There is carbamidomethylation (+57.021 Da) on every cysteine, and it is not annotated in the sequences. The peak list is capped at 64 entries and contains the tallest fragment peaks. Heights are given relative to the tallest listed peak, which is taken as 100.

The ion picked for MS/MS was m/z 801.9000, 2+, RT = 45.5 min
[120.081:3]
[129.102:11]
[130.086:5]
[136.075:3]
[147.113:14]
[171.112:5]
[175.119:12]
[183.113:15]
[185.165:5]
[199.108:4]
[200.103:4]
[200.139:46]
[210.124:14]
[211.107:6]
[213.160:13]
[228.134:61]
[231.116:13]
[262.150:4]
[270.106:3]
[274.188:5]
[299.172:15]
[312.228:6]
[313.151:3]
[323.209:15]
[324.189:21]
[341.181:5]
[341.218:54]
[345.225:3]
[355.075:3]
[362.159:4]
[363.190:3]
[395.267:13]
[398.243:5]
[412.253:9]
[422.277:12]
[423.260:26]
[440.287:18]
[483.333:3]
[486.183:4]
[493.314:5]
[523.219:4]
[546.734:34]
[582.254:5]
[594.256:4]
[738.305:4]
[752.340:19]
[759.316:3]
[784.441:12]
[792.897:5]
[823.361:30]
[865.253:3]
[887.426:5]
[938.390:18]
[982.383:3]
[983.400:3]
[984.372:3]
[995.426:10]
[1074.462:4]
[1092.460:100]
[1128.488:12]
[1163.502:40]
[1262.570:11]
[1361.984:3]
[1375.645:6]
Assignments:
* 1092.460 = y11
* 228.134 = b2
* 341.218 = b3
* 200.139 = a2
* 1163.502 = y12
* 546.734 = y11^2+
* 823.361 = y8
* 423.260 = b4-17
* 324.189 = b3-17
* 938.390 = y9
* 440.287 = b4
* 323.209 = b3-18
* 147.113 = y1
* 210.124 = b2-18
* 213.160 = int. VL
* 422.277 = b4-18
* 129.102 = y1-18
* 1262.570 = y13
* 211.107 = b2-17
* 312.228 = int. VLV
* 1375.645 = y14
* 130.086 = y1-17
* 582.254 = y12^2+
* 493.314 = b5-18
* 185.165 = int. VL-28
* 171.112 = int. VA
* 594.256 = y5
* 1074.462 = y11-18
* 523.219 = y4
* 363.190 = y3
* 270.106 = int. PGN(deam)
Candidates, best first: {"QVLVAPGN(deam)AGTACSEK": "90%"}
PTMs: deamidation on N8
Formula: C66H111N19O25S
Matched intensity: 74%
Cleavages seen: 10 of 15
Residues whose order the peaks leave open: Q1-V2, P6-G7, A9-T11, S14-E15

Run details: Material from Homo sapiens was analysed. The sample: material: erythroid cells differentiated from umbilical cord blood; fraction: SCX fraction 1; method: label-free, Q Exactive. The sample was digested using trypsin. Ions fragmented via HCD.